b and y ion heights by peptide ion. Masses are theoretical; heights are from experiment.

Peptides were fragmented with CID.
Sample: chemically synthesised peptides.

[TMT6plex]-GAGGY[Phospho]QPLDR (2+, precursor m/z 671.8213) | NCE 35
287.192 | 140 b1; 290.146 | 300 y2; 358.229 | 260 b2
403.230 | 10 y3; 415.250 | 100 b3; 472.272 | 110 b4
500.283 | 350 y4; 528.729 | 20 y9^2; 628.341 | 80 y5
715.301 | 170 b5; 843.360 | 819 b6; 871.371 | 80 y6
928.392 | 90 y7; 940.413 | 40 b7; 985.414 | 290 y8
1053.497 | 539 b8; 1056.451 | 110 y9; 1168.524 | 999 b9

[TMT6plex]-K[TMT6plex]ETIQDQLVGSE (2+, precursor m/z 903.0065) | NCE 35
391.182 | 20 y4; 587.428 | 589 b1; 632.325 | 30 y6
651.377 | 649 b7^2; 707.919 | 999 b8^2; 716.471 | 40 b2
757.453 | 899 b9^2; 785.964 | 280 b10^2; 817.518 | 20 b3
829.480 | 230 b11^2; 875.411 | 10 y8; 930.602 | 60 b4
1058.661 | 50 b5; 1173.688 | 210 b6; 1301.747 | 60 b7
1414.831 | 60 b8

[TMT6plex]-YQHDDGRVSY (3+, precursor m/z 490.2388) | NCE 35
182.081 | 60 y1; 269.113 | 40 y2; 329.679 | 320 b3^2
368.182 | 110 y3; 387.193 | 999 b4^2; 393.234 | 130 b1
444.706 | 430 b5^2; 473.217 | 60 b6^2; 474.712 | 320 y8^2
521.292 | 839 b2; 524.283 | 10 y4; 551.267 | 80 b7^2
581.304 | 290 y5; 600.802 | 60 b8^2; 644.318 | 180 b9^2
658.351 | 50 b3; 696.331 | 509 y6; 773.378 | 10 b4
811.358 | 549 y7; 888.405 | 10 b5; 948.417 | 20 y8

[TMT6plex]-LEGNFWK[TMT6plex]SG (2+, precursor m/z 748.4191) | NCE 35
343.254 | 190 b1; 472.297 | 320 b2; 512.774 | 10 y7^2
520.329 | 240 y3; 529.318 | 60 b3; 643.361 | 170 b4
667.387 | 999 b7^2; 706.409 | 260 y4; 710.903 | 360 b8^2
790.430 | 170 b5; 853.477 | 130 y5; 967.520 | 80 y6
976.509 | 120 b6; 1024.541 | 420 y7; 1153.584 | 260 y8

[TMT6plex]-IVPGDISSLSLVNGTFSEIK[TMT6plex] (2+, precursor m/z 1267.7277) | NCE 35
376.276 | 140 y1; 442.323 | 639 b2; 489.360 | 190 y2
539.375 | 30 b3; 596.397 | 30 b4; 618.402 | 80 y3
705.434 | 210 y4; 711.424 | 999 b5; 712.403 | 220 y11^2
824.508 | 170 b6; 852.503 | 240 y5; 911.540 | 140 b7
912.519 | 40 y15^2; 953.551 | 110 y6; 970.033 | 50 y16^2
998.572 | 130 b8; 1010.572 | 450 y7; 1047.070 | 170 y18^2
1096.604 | 40 y19^2; 1111.656 | 200 b9; 1124.615 | 859 y8
1198.688 | 170 b10; 1223.683 | 500 y9; 1311.772 | 160 b11
1336.767 | 230 y10; 1410.841 | 390 b12; 1423.799 | 579 y11
1524.883 | 150 b13; 1536.883 | 150 y12; 1581.905 | 30 b14
1623.916 | 170 y13; 1682.953 | 50 b15; 1710.948 | 290 y14
1824.032 | 649 y15; 1830.021 | 50 b16; 1917.053 | 30 b17
1939.059 | 40 y16; 1996.080 | 40 y17

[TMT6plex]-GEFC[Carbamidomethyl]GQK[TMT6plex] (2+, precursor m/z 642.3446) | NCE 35
287.192 | 210 b1; 376.276 | 899 y1; 416.234 | 889 b2
434.731 | 30 y5^2; 504.334 | 270 y2; 561.356 | 819 y3
563.303 | 569 b3; 721.386 | 649 y4; 723.333 | 410 b4
780.355 | 260 b5; 868.455 | 999 y5; 908.413 | 559 b6
997.497 | 250 y6

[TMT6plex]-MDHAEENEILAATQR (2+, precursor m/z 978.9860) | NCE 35
361.211 | 90 b1; 386.737 | 10 y7^2; 404.225 | 70 y3
475.262 | 120 y4; 476.238 | 829 b2; 528.734 | 40 b7^2
546.299 | 120 y5; 593.256 | 200 b8^2; 613.297 | 190 b3
649.798 | 140 b9^2; 659.383 | 180 y6; 684.334 | 150 b4
706.340 | 80 b10^2; 741.858 | 70 b11^2; 772.468 | 240 y7
777.377 | 20 b12^2; 798.884 | 20 y14^2; 813.376 | 210 b5
891.930 | 40 b14^2; 901.510 | 180 y8; 942.419 | 170 b6
1015.553 | 240 y9; 1056.462 | 90 b7; 1144.596 | 290 y10
1185.504 | 220 b8; 1273.638 | 270 y11; 1298.588 | 150 b9
1344.675 | 290 y12; 1411.672 | 130 b10; 1481.734 | 999 y13
1482.710 | 709 b11; 1553.747 | 70 b12; 1596.761 | 130 y14
1782.853 | 60 b14

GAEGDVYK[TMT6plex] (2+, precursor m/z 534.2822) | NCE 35
258.108 | 80 b3; 315.130 | 80 b4; 376.276 | 999 y1
377.221 | 240 y4^2; 405.732 | 50 y5^2; 430.157 | 300 b5
470.253 | 370 y6^2; 505.771 | 100 y7^2; 529.225 | 190 b6
539.339 | 879 y2; 638.407 | 410 y3; 692.289 | 509 b7
753.434 | 130 y4; 810.456 | 210 y5; 939.498 | 20 y6

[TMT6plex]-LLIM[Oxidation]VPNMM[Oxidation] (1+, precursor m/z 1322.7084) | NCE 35
456.338 | 130 b2; 508.189 | 90 y4; 569.422 | 270 b3
607.258 | 20 y5; 716.458 | 400 b4; 754.293 | 20 y6
815.526 | 999 b5; 867.377 | 10 y7; 912.579 | 10 b6
980.461 | 30 y8; 1026.622 | 80 b7; 1157.662 | 539 b8